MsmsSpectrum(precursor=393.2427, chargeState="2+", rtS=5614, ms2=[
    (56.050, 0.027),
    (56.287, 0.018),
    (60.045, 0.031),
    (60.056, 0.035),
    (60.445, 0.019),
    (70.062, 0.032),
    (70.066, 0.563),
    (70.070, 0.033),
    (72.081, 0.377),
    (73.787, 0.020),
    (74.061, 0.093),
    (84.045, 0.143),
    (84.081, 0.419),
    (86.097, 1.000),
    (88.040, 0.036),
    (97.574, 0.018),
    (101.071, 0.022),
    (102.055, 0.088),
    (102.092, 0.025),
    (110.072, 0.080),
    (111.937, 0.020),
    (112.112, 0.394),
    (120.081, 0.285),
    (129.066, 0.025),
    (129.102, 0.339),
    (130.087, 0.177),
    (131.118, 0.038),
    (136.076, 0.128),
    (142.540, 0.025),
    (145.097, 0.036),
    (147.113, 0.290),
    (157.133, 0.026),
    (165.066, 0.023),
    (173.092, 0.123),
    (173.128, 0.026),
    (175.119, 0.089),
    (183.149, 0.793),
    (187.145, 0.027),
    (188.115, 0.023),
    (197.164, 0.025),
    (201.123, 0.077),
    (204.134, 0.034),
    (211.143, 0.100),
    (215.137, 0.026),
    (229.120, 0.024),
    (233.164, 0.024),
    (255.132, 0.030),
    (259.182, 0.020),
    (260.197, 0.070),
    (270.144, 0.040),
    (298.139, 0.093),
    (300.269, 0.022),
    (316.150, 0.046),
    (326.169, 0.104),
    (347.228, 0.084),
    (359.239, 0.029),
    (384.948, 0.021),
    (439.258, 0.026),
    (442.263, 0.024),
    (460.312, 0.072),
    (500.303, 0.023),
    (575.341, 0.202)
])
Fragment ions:
- imm. S, 60.045
- a(1), 70.066
- imm. K-NH3, 84.081
- imm. L/I, 86.097
- imm. D, 88.040
- y(1)-H2O, 129.102
- y(1)-NH3, 130.087
- y(1), 147.113
- LS-CO internal, 173.128
- a(2), 183.149
- LS internal, 201.123
- b(2), 211.143
- LD internal, 229.120
- y(2), 260.197
- DLS-H2O internal, 298.139
- DLS internal, 316.150
- b(3), 326.169
- y(3), 347.228
- b(4), 439.258
- y(4), 460.312
- y(5), 575.341
Best match: [+26.0157]-ALDLSLK, probability 0.45; [+26.0157]-ALDISIK, probability 0.45
These differ only by I and L, which have the same mass.
Observed mass: 784.471 Da

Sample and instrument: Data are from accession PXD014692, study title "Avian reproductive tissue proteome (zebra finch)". The sample was sourced from Taeniopygia guttata. Enzymatic digestion was performed using trypsin. Mass spectrometer Q Exactive, fragmentation HCD.